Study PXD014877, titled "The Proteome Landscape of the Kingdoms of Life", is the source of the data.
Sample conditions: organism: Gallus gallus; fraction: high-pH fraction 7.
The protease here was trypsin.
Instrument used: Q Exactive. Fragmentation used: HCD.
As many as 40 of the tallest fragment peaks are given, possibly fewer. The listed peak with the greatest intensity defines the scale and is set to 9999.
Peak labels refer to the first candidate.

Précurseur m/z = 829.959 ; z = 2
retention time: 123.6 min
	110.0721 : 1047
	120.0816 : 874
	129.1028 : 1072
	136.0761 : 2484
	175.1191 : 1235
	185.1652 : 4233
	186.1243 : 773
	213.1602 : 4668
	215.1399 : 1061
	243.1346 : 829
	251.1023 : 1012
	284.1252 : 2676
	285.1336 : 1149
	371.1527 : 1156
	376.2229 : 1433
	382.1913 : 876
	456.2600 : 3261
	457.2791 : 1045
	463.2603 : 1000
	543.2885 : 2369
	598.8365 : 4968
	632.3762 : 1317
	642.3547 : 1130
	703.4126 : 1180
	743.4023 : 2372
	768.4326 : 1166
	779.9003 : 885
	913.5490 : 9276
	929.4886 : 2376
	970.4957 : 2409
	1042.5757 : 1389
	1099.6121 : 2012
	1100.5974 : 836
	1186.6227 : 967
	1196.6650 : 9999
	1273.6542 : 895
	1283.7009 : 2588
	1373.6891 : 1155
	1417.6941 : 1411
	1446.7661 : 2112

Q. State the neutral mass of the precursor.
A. 1657.903 Da. Working: subtract the proton mass 1.00728 from the m/z, then multiply by 2.

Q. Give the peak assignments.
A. 175.1191 (y1 +R) | 632.3762 (y6) | 703.4126 (y7 +A) | 913.5490 (y9 +PL) | 457.2791 (y9++) | 1099.6121 (y11 +GE) | 1196.6650 (y12 +P) | 598.8365 (y12++) | 1283.7009 (y13 +S) | 642.3547 (y13++) | 1446.7661 (y14 +Y) | 213.1602 (b2 +VI) | 376.2229 (b3 +Y) | 463.2603 (b4 +S) | 185.1652 (a2) | 251.1023 (internal YS) | 284.1252 (internal PGE) | 136.0761 (imm(Y))

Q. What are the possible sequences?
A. {"VIYSPGEPLAGTVTVR": 0.99}
Looks chimeric with: IEGSSGSLWSISPPSR, charge 2, m/z 830.42; its peaks: 243.1346 (b2) | 456.2600 (y4) | 543.2885 (y5) | 743.4023 (y7) | 929.4886 (y8) | 1042.5757 (y9) | 1186.6227 (y11) | 1273.6542 (y12)